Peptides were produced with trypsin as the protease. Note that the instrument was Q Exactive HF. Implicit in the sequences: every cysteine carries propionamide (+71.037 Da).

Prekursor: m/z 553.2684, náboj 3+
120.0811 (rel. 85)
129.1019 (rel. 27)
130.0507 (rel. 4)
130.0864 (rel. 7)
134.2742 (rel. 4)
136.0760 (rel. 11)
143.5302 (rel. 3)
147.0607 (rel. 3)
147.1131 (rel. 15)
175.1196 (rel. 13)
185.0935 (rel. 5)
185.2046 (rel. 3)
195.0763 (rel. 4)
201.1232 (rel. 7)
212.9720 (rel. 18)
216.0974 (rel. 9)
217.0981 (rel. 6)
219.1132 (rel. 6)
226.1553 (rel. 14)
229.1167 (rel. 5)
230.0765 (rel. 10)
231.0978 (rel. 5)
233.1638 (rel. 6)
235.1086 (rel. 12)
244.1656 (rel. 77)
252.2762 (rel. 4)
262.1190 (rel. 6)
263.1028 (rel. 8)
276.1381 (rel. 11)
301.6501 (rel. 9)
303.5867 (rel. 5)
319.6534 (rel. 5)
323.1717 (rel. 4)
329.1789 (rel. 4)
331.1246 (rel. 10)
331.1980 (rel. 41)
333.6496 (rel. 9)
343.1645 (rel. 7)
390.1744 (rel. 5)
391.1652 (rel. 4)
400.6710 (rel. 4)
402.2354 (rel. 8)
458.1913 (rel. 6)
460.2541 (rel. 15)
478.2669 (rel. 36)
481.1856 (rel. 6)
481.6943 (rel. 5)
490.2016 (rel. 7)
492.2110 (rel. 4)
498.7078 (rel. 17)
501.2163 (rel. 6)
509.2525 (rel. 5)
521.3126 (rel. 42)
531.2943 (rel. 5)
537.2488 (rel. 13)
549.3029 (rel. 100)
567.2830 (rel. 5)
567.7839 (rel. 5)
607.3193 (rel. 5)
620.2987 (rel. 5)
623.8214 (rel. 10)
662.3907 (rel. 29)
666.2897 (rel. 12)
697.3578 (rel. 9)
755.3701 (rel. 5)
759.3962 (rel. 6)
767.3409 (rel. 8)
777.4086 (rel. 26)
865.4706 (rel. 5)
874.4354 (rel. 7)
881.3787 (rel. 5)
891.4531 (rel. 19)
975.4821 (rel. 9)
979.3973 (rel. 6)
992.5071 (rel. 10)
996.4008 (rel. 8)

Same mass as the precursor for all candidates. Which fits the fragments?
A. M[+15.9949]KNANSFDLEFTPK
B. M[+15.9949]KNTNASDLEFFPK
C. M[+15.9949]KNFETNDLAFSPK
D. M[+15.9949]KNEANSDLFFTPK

The peptide is M[+15.9949]KNFETNDLAFSPK (C). b and y ions that find a matching peak: 4 for A, 4 for B, 18 for C and 4 for D.

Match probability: 99%
Fragment annotation: 147.1131 = y1, 244.1656 = y2, 331.1980 = y3, 478.2669 = y4, 549.3029 = y5, 662.3907 = y6, 777.4086 = y7, 891.4531 = y8, 992.5071 = y9, 276.1381 = b2, 390.1744 = b3, 537.2488 = b4, 666.2897 = b5, 333.6496 = b5^2, 767.3409 = b6, 881.3787 = b7, 996.4008 = b8, 498.7078 = b8^2, 129.1019 = y1-18, 130.0864 = y1-17, 226.1553 = y2-18, 460.2541 = y4-18, 531.2943 = y5-18, 759.3962 = y7-18, 874.4354 = y8-17, 975.4821 = y9-17, 490.2016 = b8-17^2, 509.2525 = a4, 185.0935 = internal SP, 201.1232 = internal DL-28, 216.0974 = internal TN, 217.0981 = internal FS-18, 219.1132 = internal AF, 229.1167 = internal DL, 230.0765 = internal ND, 231.0978 = internal ET, 235.1086 = internal FS, 262.1190 = internal NF, 331.1246 = internal TND, 492.2110 = internal NFET, 120.0811 = imm F